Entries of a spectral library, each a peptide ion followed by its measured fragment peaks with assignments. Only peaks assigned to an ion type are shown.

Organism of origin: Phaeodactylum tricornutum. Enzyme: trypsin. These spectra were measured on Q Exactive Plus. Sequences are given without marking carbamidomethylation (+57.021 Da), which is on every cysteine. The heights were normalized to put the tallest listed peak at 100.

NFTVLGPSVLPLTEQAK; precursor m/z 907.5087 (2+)
129.102 10 y1-H2O
147.113 6 y1
183.149 4 int LP-CO
185.164 6 int VL-CO
201.123 15 y2-NH3
211.144 4 int LP
213.159 12 int VL
234.123 27 a2
245.093 7 b2-NH3
262.118 56 b2
284.160 6 int PSV
329.181 4 y3-NH3
345.155 100 b3-H2O
346.208 6 y3
363.165 24 b3
441.233 5 int PLTE
444.223 47 b4-H2O
462.232 8 b4
475.250 7 y4
557.310 4 b5-H2O
569.296 11 int PLTEQ
575.318 4 b5
576.299 17 y5
614.328 4 b6-H2O
640.330 8 int PLTEQA
768.425 6 y7-H2O
769.414 5 y7-NH3
786.433 96 y7
899.518 26 y8
998.593 5 y9
1085.615 5 y10
1182.672 54 y11
1221.681 5 b12-NH3
1239.692 64 y12
1352.776 33 y13
1451.849 6 y14
Match probability: 0.99

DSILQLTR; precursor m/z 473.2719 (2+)
74.061 3 T immonium
84.045 3 Q-NH3 immonium
86.097 100 L/I immonium
88.040 3 a1
101.071 4 Q immonium
158.091 2 y1-NH3
173.128 4 int SI-CO
175.071 8 a2
175.118 13 y1
185.055 2 b2-H2O
187.143 3 int LT-CO
197.127 1 int LT-H2O
199.180 4 int IL-CO
201.123 3 int SI
203.066 6 b2
214.154 1 int LQ-CO
215.138 2 int LT
227.175 2 int IL
242.149 4 int LQ
259.142 4 y2-NH3
276.166 5 y2
288.154 1 a3
298.139 12 b3-H2O
316.149 3 b3
355.234 1 int ILQ
372.225 1 y3-NH3
389.249 9 y3
499.297 3 y4-H2O
500.282 3 y4-NH3
517.308 21 y4
613.365 2 y5-NH3
630.391 34 y5
743.475 6 y6
Match probability: 0.99

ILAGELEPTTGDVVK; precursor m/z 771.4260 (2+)
129.102 43 y1-H2O
130.086 10 y1-NH3
147.112 15 y1
199.180 79 a2
227.174 61 b2
258.107 28 int AGE
298.211 10 b3
300.154 12 int GEL
371.191 26 int LAGE
456.279 7 a5
484.276 13 b5
517.299 10 y5
571.267 15 int PTTGDV
618.347 9 y6
816.442 100 y8
927.475 12 y9-H2O
945.486 23 y9
1058.572 20 y10
1244.636 25 y12
1315.667 32 y13
Match probability: 0.99